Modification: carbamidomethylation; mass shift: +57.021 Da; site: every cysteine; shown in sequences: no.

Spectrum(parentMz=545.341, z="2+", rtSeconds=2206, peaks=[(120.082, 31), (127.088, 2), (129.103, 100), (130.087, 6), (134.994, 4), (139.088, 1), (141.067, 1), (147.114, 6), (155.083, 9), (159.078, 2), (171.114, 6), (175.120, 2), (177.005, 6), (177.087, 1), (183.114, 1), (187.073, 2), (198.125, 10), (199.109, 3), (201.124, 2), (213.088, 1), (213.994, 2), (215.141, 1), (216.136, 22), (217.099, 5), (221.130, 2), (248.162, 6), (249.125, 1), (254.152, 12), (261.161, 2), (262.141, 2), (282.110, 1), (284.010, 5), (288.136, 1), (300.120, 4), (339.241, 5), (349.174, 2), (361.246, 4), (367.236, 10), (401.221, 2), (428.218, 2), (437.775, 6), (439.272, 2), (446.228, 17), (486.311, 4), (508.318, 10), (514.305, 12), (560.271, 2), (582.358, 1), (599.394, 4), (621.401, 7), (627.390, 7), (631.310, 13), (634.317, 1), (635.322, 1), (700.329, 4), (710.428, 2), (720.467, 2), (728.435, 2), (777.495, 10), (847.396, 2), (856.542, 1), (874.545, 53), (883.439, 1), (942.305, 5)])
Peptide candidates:
* SKPGVIFLTK (99%)
Modifications: none; Molecular formula: C52H88N12O13; Bonds covered: 8 of 9; Observed mass: 1088.667 Da; Order taken from the database: S1-K2
Annotated peaks: 120.082 [imm(F)], 129.103 [y1-H2O+], 130.087 [y1-NH3+], 147.114 [y1+], 198.125 [b2-H2O+], 199.109 [b2-NH3+], 216.136 [b2+], 248.162 [y2+], 254.152 [int. PGV], 361.246 [y3+], 367.236 [int. PGVI], 437.775 [y8++], 508.318 [y4+], 514.305 [int. PGVIF], 582.358 [b6+], 621.401 [y5+], 627.390 [int. PGVIFL], 720.467 [y6+], 777.495 [y7+], 856.542 [y8-H2O+], 874.545 [y8+]

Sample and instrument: Material from Homo sapiens was analysed. Fragmentation mode: HCD.